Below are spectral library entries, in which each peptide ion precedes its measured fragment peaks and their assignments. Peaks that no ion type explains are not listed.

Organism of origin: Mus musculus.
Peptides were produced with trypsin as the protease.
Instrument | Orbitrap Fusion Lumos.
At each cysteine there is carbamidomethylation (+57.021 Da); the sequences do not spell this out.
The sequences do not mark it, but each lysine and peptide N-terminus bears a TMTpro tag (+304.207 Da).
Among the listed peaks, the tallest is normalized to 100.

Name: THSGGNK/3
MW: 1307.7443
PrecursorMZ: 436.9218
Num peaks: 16
110.071 100 H immonium
272.164 13 b2²⁺
305.214 51 cleaved tag
306.674 6 b3-H2O²⁺
315.680 6 b3²⁺
335.185 5 b4-H2O²⁺
378.267 13 a1
406.262 83 b1
443.246 5 y6-H2O²⁺
451.319 33 y1
515.326 46 a2
543.320 12 b2
565.362 7 y2
622.383 6 y3
679.405 13 y4
766.436 11 y5
ID confidence: almost certain, 99%

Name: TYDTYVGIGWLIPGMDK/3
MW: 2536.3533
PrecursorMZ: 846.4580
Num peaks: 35
136.076 29 Y immonium
143.118 4 int. GI-CO
155.081 11 int. PG
159.092 63 W immonium
171.113 5 int. GI
216.113 6 int. GW-CO
228.134 5 int. GIG
244.108 15 int. GW
272.176 5 int. WL-CO
300.171 3 int. WL
305.214 15 cleaved tag
357.192 5 int. IGW
401.149 4 int. PGMD
406.262 7 b1
426.234 18 y5²⁺
451.320 48 y1
566.347 21 y2
569.326 5 b2
684.352 26 b3
697.388 10 y3
754.408 23 y4
767.389 13 b4-H2O
785.400 45 b4
833.450 3 y5-H2O
851.461 99 y5
920.467 13 a5
930.452 11 b5-H2O
948.462 73 b5
964.544 11 y6
1019.536 5 a6
1047.531 40 b6
1104.552 100 b7
1189.640 5 a8
1217.636 17 b8
1274.657 56 b9
ID confidence: almost certain, 99%